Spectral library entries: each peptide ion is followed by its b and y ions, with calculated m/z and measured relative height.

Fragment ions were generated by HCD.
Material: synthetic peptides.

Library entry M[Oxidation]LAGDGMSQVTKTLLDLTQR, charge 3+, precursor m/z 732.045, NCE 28
967.504 (I=100) = y18++
931.986 (I=78) = y17++
261.127 (I=52) = b2+
332.164 (I=35) = b3+
845.961 (I=21) = y15++
745.420 (I=20) = y6+
959.552 (I=16) = y8+
517.309 (I=13) = y4+
632.336 (I=13) = y5+
751.930 (I=10) = y13++
1024.046 (I=8) = y19++
858.504 (I=7) = y7+
1188.695 (I=7) = y10+
175.119 (I=4) = y1+
404.225 (I=4) = y3+
504.212 (I=4) = b5+
817.451 (I=4) = y14++
1087.647 (I=4) = y9+
544.327 (I=3) = y9++
594.851 (I=3) = y10++
708.414 (I=3) = y12++
303.178 (I=2) = y2+
389.185 (I=2) = b4+
644.385 (I=2) = y11++
668.815 (I=2) = b13++
1287.763 (I=2) = y11+
907.365 (I=1) = b9+

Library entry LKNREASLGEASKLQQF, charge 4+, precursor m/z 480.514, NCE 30
166.086 (I=100) = y1+
549.799 (I=76) = b10++
485.277 (I=67) = b9++
585.317 (I=45) = b11++
456.767 (I=41) = b8++
400.225 (I=30) = b7++
628.833 (I=20) = b12++
542.637 (I=12) = b15+++
242.186 (I=7) = b2+
692.881 (I=7) = b13++
750.414 (I=7) = y6+
799.442 (I=7) = b7+
294.145 (I=6) = y2+
912.526 (I=6) = b8+
712.410 (I=5) = b6+
356.709 (I=4) = b6++
499.951 (I=4) = b14+++
813.452 (I=4) = b15++
969.548 (I=4) = b9+
663.382 (I=3) = y5+
1169.627 (I=3) = b11+
323.854 (I=2) = b9+++
821.452 (I=2) = y7+
1098.590 (I=2) = b10+
1256.659 (I=2) = b12+
321.190 (I=1) = b5++
504.261 (I=1) = y9++

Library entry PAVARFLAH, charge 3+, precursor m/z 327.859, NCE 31
156.077 (I=100) = y1+
442.759 (I=17) = y8++
227.114 (I=14) = y2+
714.405 (I=12) = y6+
407.240 (I=10) = y7++
169.097 (I=8) = b2+
357.706 (I=4) = y6++
321.690 (I=3) = b6++
248.156 (I=2) = b5++
340.198 (I=2) = y3+
487.266 (I=2) = y4+
642.372 (I=2) = b6+
643.367 (I=2) = y5+
268.166 (I=1) = b3+
813.473 (I=1) = y7+

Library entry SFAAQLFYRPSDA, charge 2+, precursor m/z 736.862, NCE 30
855.400 (I=100) = y7+
968.484 (I=67) = y8+
708.331 (I=53) = y6+
1096.542 (I=41) = y9+
545.268 (I=35) = y5+
389.167 (I=32) = y4+
306.145 (I=25) = b3+
1167.579 (I=24) = y10+
377.182 (I=20) = b4+
1084.557 (I=20) = b9+
505.241 (I=10) = b5+
618.325 (I=10) = b6+
235.108 (I=5) = b2+
292.114 (I=2) = y3+
548.775 (I=2) = y9++
765.393 (I=2) = b7+
205.082 (I=1) = y2+

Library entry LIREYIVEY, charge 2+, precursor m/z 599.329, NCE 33
788.466 (I=100) = b6+
887.535 (I=89) = b7+
182.081 (I=59) = y1+
1016.578 (I=56) = b8+
675.382 (I=37) = b5+
311.124 (I=7) = y2+
512.319 (I=6) = b4+
383.277 (I=5) = b3+
971.483 (I=4) = y7+
338.195 (I=3) = b5++
394.737 (I=2) = b6++
410.192 (I=2) = y3+

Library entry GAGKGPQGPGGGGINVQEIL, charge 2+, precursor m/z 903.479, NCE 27
781.390 (I=100) = b18++
1304.671 (I=45) = b16+
653.337 (I=41) = b8+
596.315 (I=40) = b7+
652.839 (I=40) = b16++
837.932 (I=34) = b19++
716.868 (I=31) = b17++
1091.559 (I=30) = b14+
1205.602 (I=21) = b15+
603.305 (I=17) = b15++
502.287 (I=16) = y4+
245.186 (I=15) = y2+
468.257 (I=14) = b6+
1432.729 (I=14) = b17+
1210.643 (I=12) = y13+
314.182 (I=11) = b4+
1153.621 (I=11) = y12+
132.102 (I=10) = y1+
807.411 (I=9) = b10+
921.454 (I=9) = b12+
864.432 (I=8) = b11+
978.475 (I=7) = b13+
1561.772 (I=7) = b18+
750.389 (I=6) = b9+
374.229 (I=5) = y3+
839.450 (I=5) = y18++
1492.775 (I=5) = y16+
546.283 (I=4) = b14++
1435.754 (I=3) = y15+
129.066 (I=2) = b2+
601.356 (I=2) = y5+
942.525 (I=2) = y9+
186.087 (I=1) = b3+
489.741 (I=1) = b13++
999.547 (I=1) = y10+

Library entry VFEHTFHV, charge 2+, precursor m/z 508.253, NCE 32
458.719 (I=100) = y7++
255.145 (I=75) = y2+
640.320 (I=68) = y5+
769.363 (I=58) = y6+
247.144 (I=51) = b2+
320.664 (I=48) = y5++
503.261 (I=44) = y4+
376.187 (I=39) = b3+
916.431 (I=39) = y7+
402.214 (I=37) = y3+
449.714 (I=36) = b7++
385.185 (I=23) = y6++
118.086 (I=16) = y1+
761.362 (I=16) = b6+
614.293 (I=12) = b5+
898.421 (I=12) = b7+
513.246 (I=9) = b4+

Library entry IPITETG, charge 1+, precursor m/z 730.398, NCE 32
211.144 (I=100) = b2+
617.314 (I=53) = y6+
324.228 (I=29) = b3+
425.276 (I=26) = b4+
177.087 (I=20) = y2+
554.318 (I=18) = b5+
407.177 (I=9) = y4+
655.366 (I=5) = b6+